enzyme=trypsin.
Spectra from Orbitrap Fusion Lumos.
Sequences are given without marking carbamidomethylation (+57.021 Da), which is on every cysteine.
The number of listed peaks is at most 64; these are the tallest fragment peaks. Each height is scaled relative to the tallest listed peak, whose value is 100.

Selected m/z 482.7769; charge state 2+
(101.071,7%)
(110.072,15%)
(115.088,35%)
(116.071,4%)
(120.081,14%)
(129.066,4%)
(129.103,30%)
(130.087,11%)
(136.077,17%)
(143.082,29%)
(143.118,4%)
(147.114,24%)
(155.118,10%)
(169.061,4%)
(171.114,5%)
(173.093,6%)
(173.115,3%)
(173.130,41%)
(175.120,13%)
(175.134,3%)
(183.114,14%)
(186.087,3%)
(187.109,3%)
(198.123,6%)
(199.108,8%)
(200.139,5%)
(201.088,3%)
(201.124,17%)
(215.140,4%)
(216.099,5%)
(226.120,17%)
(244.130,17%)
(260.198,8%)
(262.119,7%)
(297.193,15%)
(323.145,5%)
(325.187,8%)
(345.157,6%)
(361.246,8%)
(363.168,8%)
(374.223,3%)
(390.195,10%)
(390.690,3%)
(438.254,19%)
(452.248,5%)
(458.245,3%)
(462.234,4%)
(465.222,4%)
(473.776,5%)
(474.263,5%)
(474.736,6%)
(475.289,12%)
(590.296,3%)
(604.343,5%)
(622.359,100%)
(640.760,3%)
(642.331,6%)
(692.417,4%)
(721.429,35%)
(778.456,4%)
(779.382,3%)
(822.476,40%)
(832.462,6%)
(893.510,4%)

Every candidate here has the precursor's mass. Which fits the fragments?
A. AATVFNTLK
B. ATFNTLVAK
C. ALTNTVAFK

A = AATVFNTLK. Matches among the b and y ions: 10 for A, 3 for B and 2 for C.

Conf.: very high, 99%
Annotated peaks: y5 at 622.359; internal TV-28 at 173.130; y7 at 822.476; y6 at 721.429; a2 at 115.088; y1-18 at 129.103; b2 at 143.082; y1 at 147.114; y8-18^2 at 438.254; internal TV at 201.124; b3 at 244.130; b3-18 at 226.120; immonium F at 120.081; internal TV-18 at 183.114; y4 at 475.289; y1-17 at 130.087; y2 at 260.198; b4-18 at 325.187; y3 at 361.246; internal FNT at 363.168; internal FN at 262.119; internal AT at 173.093; internal FNT-18 at 345.157; internal NT at 216.099; p-18^2 at 473.776; p-17^2 at 474.263; y5-18 at 604.343; y8 at 893.510; internal TVFN at 462.234; internal TL at 215.140